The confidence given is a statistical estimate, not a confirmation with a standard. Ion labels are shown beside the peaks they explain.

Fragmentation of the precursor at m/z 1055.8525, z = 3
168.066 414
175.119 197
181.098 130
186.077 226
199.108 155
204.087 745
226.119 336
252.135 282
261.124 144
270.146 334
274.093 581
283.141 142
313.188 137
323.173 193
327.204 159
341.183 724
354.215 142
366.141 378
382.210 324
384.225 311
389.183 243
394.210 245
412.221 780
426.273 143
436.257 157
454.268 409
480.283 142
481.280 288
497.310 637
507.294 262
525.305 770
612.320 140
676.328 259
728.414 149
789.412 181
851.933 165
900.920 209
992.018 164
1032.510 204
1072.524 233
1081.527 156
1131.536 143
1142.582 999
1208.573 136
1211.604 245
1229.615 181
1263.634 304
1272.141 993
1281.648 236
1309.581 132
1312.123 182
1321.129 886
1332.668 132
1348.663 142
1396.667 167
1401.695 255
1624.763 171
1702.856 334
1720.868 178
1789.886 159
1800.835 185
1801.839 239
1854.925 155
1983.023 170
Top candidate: no confident match
Neutral mass: 3164.536 Da

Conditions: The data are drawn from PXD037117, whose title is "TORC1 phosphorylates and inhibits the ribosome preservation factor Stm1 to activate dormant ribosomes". Organisms in this study: Saccharomyces cerevisiae and Homo sapiens. Cells lysed in guanidine HCl, reduced, alkylated with chloroacetamide, trypsin digested, C18 desalted, Fe(III)-IMAC phosphopeptide enrichment; EASY-nLC 1200 C18 nanoLC, Orbitrap Fusion Lumos DDA with HCD and Orbitrap MS2. The sample: extract: phosphopeptides (Fe(III)-IMAC enrichment). The mass spectrometer used for acquisition was Orbitrap Fusion Lumos.